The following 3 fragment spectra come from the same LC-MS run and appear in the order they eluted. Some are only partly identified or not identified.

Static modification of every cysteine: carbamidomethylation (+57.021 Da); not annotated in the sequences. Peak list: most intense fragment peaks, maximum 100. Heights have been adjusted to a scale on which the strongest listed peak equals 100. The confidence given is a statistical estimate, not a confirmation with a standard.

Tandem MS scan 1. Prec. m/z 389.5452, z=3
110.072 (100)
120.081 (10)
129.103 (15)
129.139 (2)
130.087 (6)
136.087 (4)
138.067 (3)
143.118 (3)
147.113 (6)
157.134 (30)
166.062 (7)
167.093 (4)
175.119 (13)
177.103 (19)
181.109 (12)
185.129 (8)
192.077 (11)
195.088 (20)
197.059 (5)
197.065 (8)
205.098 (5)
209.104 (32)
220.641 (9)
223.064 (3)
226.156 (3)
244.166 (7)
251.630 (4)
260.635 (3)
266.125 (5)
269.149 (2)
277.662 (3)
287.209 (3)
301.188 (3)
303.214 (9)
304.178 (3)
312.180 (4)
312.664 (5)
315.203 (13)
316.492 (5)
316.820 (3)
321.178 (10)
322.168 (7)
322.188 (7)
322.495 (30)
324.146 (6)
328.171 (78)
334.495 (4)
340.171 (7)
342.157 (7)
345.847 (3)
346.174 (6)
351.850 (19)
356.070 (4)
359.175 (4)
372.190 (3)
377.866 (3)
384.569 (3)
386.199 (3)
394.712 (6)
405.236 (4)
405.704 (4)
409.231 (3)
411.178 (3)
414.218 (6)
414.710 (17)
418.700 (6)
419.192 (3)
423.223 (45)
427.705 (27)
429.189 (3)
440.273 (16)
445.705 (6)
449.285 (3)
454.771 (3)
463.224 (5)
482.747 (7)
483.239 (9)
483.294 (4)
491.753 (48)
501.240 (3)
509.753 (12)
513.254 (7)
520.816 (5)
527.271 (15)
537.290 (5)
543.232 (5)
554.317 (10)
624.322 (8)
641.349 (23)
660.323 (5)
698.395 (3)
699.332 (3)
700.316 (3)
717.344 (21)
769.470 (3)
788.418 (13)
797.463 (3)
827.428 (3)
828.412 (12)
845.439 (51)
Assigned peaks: 147.113 is y1, 303.214 is y2, 440.273 is y3, 220.641 is y3²⁺, 554.317 is y4, 277.662 is y4²⁺, 641.349 is y5, 321.178 is y5²⁺, 788.418 is y6, 394.712 is y6²⁺, 845.439 is y7, 423.223 is y7²⁺, 491.753 is y8²⁺, 328.171 is y8³⁺, 527.271 is y9²⁺, 351.850 is y9³⁺, 185.129 is b2, 322.188 is b3, 129.103 is y1-H2O, 130.087 is y1-NH3, 537.290 is y4-NH3, 269.149 is y4-NH3²⁺, 624.322 is y5-NH3, 312.664 is y5-NH3²⁺, 386.199 is y6-NH3²⁺, 827.428 is y7-H2O, 828.412 is y7-NH3, 414.218 is y7-H2O²⁺, 414.710 is y7-NH3²⁺, 482.747 is y8-H2O²⁺, 483.239 is y8-NH3²⁺, 304.178 is b3-H2O, 157.134 is a2, 167.093 is int(HG-CO), 177.103 is int(GF-CO), 181.109 is int(AH-CO), 195.088 is int(HG), 205.098 is int(GF), 209.104 is int(AH), 266.125 is int(AHG), 342.157 is int(HGF), 429.189 is int(HGFS), 110.072 is imm(H), 120.081 is imm(F)
Call: LAHGFSNHRK
Reliability: 0.99
Competing matches: -
Explained intensity: 69%

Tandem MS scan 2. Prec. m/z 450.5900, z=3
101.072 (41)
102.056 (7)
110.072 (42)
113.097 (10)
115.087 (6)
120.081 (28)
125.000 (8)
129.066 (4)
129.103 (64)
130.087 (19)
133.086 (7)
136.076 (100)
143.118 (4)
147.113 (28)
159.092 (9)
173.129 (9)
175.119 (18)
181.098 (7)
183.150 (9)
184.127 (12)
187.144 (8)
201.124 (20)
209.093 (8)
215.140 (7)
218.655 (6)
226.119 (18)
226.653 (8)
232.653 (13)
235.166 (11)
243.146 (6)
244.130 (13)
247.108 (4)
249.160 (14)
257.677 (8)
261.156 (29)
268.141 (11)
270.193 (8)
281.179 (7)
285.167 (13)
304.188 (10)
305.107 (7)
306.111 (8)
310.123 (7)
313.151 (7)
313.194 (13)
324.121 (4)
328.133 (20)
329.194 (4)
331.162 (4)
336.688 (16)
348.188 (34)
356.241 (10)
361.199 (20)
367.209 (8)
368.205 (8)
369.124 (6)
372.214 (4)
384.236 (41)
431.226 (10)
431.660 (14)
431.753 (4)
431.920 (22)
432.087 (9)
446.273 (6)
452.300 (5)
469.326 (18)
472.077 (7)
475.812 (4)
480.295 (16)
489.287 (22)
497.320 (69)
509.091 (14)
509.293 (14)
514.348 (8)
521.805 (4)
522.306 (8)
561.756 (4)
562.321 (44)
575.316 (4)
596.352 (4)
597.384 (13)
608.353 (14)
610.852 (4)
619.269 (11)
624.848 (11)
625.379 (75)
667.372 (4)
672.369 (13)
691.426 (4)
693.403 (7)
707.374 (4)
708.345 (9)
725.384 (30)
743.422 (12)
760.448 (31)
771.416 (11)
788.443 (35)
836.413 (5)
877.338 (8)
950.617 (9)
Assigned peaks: 147.113 is y1, 261.156 is y2, 348.188 is y3, 562.321 is y5, 725.384 is y6, 285.167 is b2, 384.236 is b3, 497.320 is b4, 625.379 is b5, 313.194 is b5²⁺, 788.443 is b6, 129.103 is y1-H2O, 130.087 is y1-NH3, 243.146 is y2-H2O, 244.130 is y2-NH3, 331.162 is y3-NH3, 431.226 is y4-H2O, 707.374 is y6-H2O, 836.413 is y7-NH3, 268.141 is b2-NH3, 367.209 is b3-NH3, 480.295 is b4-NH3, 608.353 is b5-NH3, 304.188 is b5-H2O²⁺, 771.416 is b6-NH3, 101.072 is a1, 356.241 is a3, 469.326 is a4, 597.384 is a5, 760.448 is a6, 187.144 is int(LT-CO), 215.140 is int(LT), 136.076 is imm(Y)
Call: QRVIQYLTSNK
Reliability: 0.99
Competing matches: -
Explained intensity: 56%

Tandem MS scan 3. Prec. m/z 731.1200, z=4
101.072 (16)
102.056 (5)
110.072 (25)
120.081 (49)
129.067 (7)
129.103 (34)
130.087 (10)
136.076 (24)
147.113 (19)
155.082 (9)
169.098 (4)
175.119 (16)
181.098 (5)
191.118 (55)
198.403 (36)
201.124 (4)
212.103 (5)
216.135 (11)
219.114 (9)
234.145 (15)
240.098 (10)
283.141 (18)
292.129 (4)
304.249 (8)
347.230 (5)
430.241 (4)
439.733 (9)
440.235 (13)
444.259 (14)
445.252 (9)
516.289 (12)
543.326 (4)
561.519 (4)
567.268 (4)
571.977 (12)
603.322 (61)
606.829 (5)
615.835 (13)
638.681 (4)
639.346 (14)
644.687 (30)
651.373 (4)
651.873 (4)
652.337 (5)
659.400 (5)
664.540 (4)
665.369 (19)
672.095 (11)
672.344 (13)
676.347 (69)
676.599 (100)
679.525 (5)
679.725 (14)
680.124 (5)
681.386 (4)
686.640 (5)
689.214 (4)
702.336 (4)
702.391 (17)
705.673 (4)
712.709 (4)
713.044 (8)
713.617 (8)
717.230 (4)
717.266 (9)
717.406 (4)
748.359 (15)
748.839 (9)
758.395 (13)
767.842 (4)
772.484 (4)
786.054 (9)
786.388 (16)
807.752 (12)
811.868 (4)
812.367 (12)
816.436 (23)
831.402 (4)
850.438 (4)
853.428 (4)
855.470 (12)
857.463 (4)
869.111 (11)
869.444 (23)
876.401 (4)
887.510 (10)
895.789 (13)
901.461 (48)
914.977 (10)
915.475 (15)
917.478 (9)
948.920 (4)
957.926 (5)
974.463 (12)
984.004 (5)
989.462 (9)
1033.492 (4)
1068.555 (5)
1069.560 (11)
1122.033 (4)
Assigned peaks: 147.113 is y1, 234.145 is y2, 347.230 is y3, 681.386 is y12²⁺, 857.463 is y16²⁺, 571.977 is y16³⁺, 914.977 is y17²⁺, 1068.555 is y20²⁺, 712.709 is y20³⁺, 758.395 is y21³⁺, 850.438 is y23³⁺, 869.444 is y24³⁺, 676.599 is y25⁴⁺, 219.114 is b2, 129.103 is y1-H2O, 130.087 is y1-NH3, 216.135 is y2-H2O, 191.118 is a2, 101.072 is imm(Q), 110.072 is imm(H), 120.081 is imm(F), 713.044 is y20³⁺ iso1, 915.475 is y17²⁺ iso1
Call: AFPGQ(deam)FHGLHDGSHASQRPHPAQLLSK
Reliability: 0.60
Competing matches: AFPGQFHGLHDGSHASQRPHPAQLLSK at M+1 - 0.30
A deamidated peptide is hard to tell from a heavier isotope of the unmodified one.

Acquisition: Species: Homo sapiens. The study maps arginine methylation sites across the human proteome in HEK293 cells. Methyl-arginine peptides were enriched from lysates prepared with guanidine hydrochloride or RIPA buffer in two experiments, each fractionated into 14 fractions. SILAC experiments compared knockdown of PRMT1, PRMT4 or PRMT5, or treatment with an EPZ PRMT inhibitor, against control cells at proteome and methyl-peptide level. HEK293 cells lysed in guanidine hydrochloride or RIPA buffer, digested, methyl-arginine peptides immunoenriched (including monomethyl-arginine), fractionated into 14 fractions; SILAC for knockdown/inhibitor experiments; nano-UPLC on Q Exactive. Recorded for this sample: strain: HEK293; material: cells; fraction: 08. Cleaved with trypsin. Acquired with HCD fragmentation.